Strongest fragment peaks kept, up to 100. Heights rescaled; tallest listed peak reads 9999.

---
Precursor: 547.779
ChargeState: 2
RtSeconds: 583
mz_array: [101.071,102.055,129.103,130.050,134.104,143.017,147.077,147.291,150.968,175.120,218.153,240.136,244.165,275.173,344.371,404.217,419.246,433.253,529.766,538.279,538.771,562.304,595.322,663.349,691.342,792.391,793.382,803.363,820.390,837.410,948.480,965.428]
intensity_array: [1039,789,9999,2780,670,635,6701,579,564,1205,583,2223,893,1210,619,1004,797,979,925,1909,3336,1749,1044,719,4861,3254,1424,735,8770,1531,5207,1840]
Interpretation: RYIEEEKQ
Certainty: 99%
Modified residues: none; Molecular formula: C47H75N13O17; Monoisotopic mass: 1093.5404 Da; Explained intensity: 61%; Protein: Thioredoxin family protein (GFC01_01020, A0A6N7IMN0); Location: 73-80; Observed mass: 1093.543 Da
Marked peaks: 820.390 b6, 147.077 y1, 948.480 b7, 691.342 b5, 538.771 prec-H2O++, 792.391 a6, 130.050 y1-NH3, 562.304 b4, 275.173 y2, 101.071 imm(Q), 404.217 y3, 433.253 b3, 102.055 imm(E), 803.363 b6-NH3, 663.349 a5

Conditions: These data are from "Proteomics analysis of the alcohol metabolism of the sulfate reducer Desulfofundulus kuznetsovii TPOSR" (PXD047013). The material is from Desulfofundulus sp. TPOSR. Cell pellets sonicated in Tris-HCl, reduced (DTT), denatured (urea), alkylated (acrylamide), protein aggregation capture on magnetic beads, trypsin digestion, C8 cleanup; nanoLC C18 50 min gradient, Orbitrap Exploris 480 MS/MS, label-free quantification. Conditions of this sample: strain: TPOSR (DSM 110707); genome: GCF_011393055.1; material: cells; treatment: lactate (20 mM) as electron donor; time: mid-exponential phase. The protease here was trypsin. Run on Orbitrap Exploris 480, fragmented with HCD.